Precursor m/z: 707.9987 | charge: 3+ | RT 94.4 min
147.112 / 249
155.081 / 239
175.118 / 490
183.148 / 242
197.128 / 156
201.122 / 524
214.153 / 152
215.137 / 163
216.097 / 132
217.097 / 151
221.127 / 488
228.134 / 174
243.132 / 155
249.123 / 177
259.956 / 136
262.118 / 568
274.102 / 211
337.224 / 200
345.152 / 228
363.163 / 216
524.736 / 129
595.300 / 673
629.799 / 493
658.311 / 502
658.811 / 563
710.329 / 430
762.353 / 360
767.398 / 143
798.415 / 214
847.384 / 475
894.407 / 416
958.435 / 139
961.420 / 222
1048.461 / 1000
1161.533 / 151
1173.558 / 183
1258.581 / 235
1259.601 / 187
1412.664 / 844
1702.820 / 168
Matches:
1. FNTFAEPGPISNHDFLC(cam)R (confidence 99%)
PTMs: carbamidomethylation on C17 | Formula: C95H136N26O28S | Mass error: +0.2 ppm | Backbone bonds with an ion: 12 of 17 | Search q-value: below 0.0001 | Observed mass: 2120.974 Da
Fragment annotation: 175.12 y1+; 595.30 y4+; 710.33 y5+; 847.38 y6+; 961.42 y7+; 1048.46 y8+; 524.74 y8++; 1161.53 y9+; 1258.58 y10+; 629.80 y10++; 658.31 y11++; 262.12 b2+; 363.16 b3+; 1412.66 b13+; 894.41 b16++; 762.35 y13-H2O++; 345.15 b3-H2O+; 155.08 int(PG); 201.12 int(IS); 216.10 int(NT); 221.13 int(TF-CO); 249.12 int(TF); 658.81 y11++ isotope

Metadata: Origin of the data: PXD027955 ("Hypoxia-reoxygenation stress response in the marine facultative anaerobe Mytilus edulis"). Species of origin: Mytilus edulis. The sample: material: digestive gland mitochondria; extract: phosphoprotein enrichment; treatment: normoxic control. Digestion enzyme: trypsin. The instrument used was Q Exactive.